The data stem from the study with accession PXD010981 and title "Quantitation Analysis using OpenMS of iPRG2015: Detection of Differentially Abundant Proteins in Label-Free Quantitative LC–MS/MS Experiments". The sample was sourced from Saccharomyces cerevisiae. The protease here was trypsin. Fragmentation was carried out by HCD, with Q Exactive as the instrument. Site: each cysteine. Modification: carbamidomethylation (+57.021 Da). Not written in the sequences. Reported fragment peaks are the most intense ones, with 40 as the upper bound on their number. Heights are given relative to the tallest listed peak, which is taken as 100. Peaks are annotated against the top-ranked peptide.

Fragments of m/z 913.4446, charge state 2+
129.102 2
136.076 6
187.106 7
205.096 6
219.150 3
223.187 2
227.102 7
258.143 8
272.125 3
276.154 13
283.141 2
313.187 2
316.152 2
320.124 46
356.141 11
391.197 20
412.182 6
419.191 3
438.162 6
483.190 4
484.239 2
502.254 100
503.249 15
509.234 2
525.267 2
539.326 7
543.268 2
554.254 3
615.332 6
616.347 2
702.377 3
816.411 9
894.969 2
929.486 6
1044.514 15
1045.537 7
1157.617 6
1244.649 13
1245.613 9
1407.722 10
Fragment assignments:
129.10	y1-H2O
136.08	immonium Y
205.10	b2
227.10	internal PE
258.14	y2-H2O
272.13	internal GDV
276.15	y2
316.15	internal SID
320.12	b3
391.20	a4
419.19	b4
484.24	y4-H2O
502.25	y4
615.33	y5
702.38	y6
816.41	y7
929.49	y8
1044.51	y9
1157.62	y10
1244.65	y11
1407.72	y12
Rank 1: FGDVYSIDINSIPEEK
Reliability: 0.99
Also possible: nothing close
Mods: none
Formula: C82H124N18O29
Error: -1.9 ppm
Explained intensity: 75%
Bond coverage: 12 of 15
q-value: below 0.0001
Protein's organism: Saccharomyces cerevisiae
Precursor neutral mass: 1824.875 Da